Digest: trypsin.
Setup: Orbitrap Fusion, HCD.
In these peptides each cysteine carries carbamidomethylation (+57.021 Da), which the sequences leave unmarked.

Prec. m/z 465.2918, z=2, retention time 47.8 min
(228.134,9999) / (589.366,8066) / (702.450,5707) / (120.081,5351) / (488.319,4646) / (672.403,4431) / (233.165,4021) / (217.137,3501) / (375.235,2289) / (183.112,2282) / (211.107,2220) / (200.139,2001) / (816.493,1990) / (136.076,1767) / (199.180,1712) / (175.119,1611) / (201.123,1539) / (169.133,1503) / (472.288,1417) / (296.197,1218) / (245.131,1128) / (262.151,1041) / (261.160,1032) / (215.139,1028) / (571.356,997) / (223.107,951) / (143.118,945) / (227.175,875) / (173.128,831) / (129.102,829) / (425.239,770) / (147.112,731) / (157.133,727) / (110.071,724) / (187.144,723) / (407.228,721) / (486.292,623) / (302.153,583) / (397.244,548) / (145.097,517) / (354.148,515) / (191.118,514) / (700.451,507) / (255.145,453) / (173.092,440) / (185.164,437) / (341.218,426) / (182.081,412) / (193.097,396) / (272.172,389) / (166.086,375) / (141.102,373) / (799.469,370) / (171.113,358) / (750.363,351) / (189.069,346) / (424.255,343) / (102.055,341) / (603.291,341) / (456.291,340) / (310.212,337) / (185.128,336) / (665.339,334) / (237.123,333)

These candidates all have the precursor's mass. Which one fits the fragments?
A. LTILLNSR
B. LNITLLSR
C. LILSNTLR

Pick B, LNITLLSR.

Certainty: 99%
Ion assignments: 175.119 (y1) | 262.151 (y2) | 375.235 (y3) | 488.319 (y4) | 589.366 (y5) | 702.450 (y6) | 816.493 (y7) | 228.134 (b2) | 341.218 (b3) | 571.356 (y5-H2O) | 799.469 (y7-NH3) | 211.107 (b2-NH3) | 424.255 (b4-H2O) | 425.239 (b4-NH3) | 200.139 (a2) | 456.291 (precursor-H2O^2+) | 173.128 (internal LS-CO) | 183.112 (internal LS-H2O) | 187.144 (internal IT-CO) | 199.180 (internal LL-CO) | 201.123 (internal LS) | 215.139 (internal IT) | 227.175 (internal LL)